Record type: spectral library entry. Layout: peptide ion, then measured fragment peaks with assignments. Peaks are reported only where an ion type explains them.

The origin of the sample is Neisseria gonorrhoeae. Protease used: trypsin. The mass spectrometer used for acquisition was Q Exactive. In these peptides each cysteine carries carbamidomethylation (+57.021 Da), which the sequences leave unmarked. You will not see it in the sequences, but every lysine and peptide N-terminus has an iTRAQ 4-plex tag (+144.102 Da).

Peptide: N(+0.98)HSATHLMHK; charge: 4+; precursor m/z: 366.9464
110.0716 100 Imm-H
145.1098 12 cleaved tag
190.0963 1 b_2-18(2+)
199.1013 11 b_2(2+)
214.6397 13 y_2(2+)
233.6113 3 b_3-18(2+)
242.6164 3 b_3(2+)
260.1365 11 b_1
291.2150 76 y_1
356.8616 3 y_8(3+)
397.1927 20 b_2
410.2621 4 y_2-18
428.2733 34 y_2
466.2150 3 b_3-18
537.2532 8 b_4-18
555.2651 5 b_4
559.3168 11 y_3
638.3001 17 b_5-18
P(correct): 99%

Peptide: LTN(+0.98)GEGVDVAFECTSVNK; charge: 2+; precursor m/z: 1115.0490
120.0802 4 Imm-F
145.1090 37 cleaved tag
215.1015 2 internal VD
230.1990 15 a_1
258.1935 19 b_1
272.1245 2 internal GVD
277.1176 2 internal FE
286.1390 2 internal EGV
291.2151 29 y_1
341.2297 3 b_2-18
359.1171 1 internal N(+0.98)GEG
359.2417 12 b_2
388.2310 10 y_2-17
405.2577 56 y_2
437.1508 1 internal FEC
456.2597 8 b_3-18
474.2684 100 b_3
503.2954 2 a_4
504.3275 18 y_3
531.2928 11 b_4
573.3493 2 y_4-18
591.3588 27 y_4
632.3356 5 a_5
642.3247 4 b_5-18
660.3326 24 b_5
692.4057 19 y_5
699.3354 3 b_6-18
717.3531 24 b_6
788.4282 8 a_7
798.4083 2 b_7-18
816.4200 18 b_7
835.4105 4 y_6-17
852.4346 33 y_6
913.4376 10 b_8-18
931.4493 60 b_8
963.4654 3 y_7-18
964.4477 2 y_7-17
981.4812 21 y_7
1012.5086 3 b_9-18
1030.5194 28 b_9
1083.5453 4 b_10-18
1101.5529 21 b_10
1106.0555 5 precursor-18(2+)
1106.5435 2 precursor-17(2+)
1111.5270 1 y_8-17
1112.5208 1 y_8-17 M+1
1128.5465 32 y_8
1182.5575 3 y_9-17
1199.5869 41 y_9
1248.6129 3 b_11
1298.6495 29 y_10
1377.6667 8 b_12
1413.6838 24 y_11
1537.7112 1 b_13
1552.7585 1 y_13-17
1569.7576 15 y_13
1698.8214 3 y_14
1699.8352 4 y_14 M+1
1737.8077 1 y_15-18
1755.8306 44 y_15
1807.8167 1 b_16-17
1852.8527 1 y_16-18
1971.9159 10 y_17
2229.0916 95 precursor
P(correct): 99%

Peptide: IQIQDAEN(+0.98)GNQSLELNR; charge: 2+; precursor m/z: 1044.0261
145.1097 13 cleaved tag
158.0925 1 y_1-17
175.1189 7 y_1
230.1998 8 a_1
258.1944 13 b_1
272.1347 3 y_2-17
289.1615 3 y_2
358.2578 3 a_2
385.2151 1 y_3-17
386.2528 39 b_2
402.2457 12 y_3
471.3416 4 a_3
499.3372 21 b_3
531.2864 5 y_4
599.3980 2 a_4
627.3962 12 b_4
644.3752 3 y_5
725.3962 2 b_5-17
731.4028 6 y_6
742.4209 19 b_5
813.4594 9 b_6
859.4639 3 y_7
942.5015 7 b_7
973.4981 2 y_8
1012.5142 2 y_9-18
1013.5059 7 y_9-17
1030.5273 100 y_9
1057.5321 5 b_8
1127.5438 3 y_10-18
1128.5249 9 y_10-17
1145.5533 37 y_10
1274.5956 8 y_11
1345.6360 35 y_12
1356.6503 1 b_11
1443.6411 3 y_13-17
1460.6626 23 y_13
1570.7241 3 y_14-18
1571.7002 10 y_14-17
1588.7206 10 y_14
1668.7782 1 b_14-17
1701.8193 8 y_15
1812.8234 5 y_16-17
1829.8669 4 y_16
2087.0474 53 precursor
P(correct): 99%

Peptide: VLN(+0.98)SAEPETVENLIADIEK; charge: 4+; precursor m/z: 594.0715
145.1090 29 cleaved tag
159.0768 3 internal SA
173.1284 4 internal TV-28
199.1079 9 internal EP-28
201.1234 16 internal TV
216.1829 9 a_1
226.0826 3 internal EN-18
227.1024 19 internal EP
229.1189 4 internal LN(+0.98)
244.0928 4 internal EN
244.1772 17 b_1
291.2147 74 y_1
300.1563 5 internal IAD
310.1393 21 internal PET-18
328.1495 17 internal PET
343.1593 2 internal VEN
357.1754 3 internal ENL
357.2628 16 b_2
402.2469 23 y_2-18
420.2571 56 y_2
427.2184 4 internal PETV
472.2897 45 b_3
533.3417 44 y_3
541.3110 17 b_4-18
556.2634 14 internal PETVE
559.3214 29 b_4
602.3641 4 a_5
612.3489 14 b_5-18
630.3567 37 b_5
648.3711 40 y_4
670.3026 21 internal PETVEN
719.4046 79 y_5
759.3997 100 b_6
832.4916 8 y_6
1069.5248 7 b_9-17
P(correct): 99%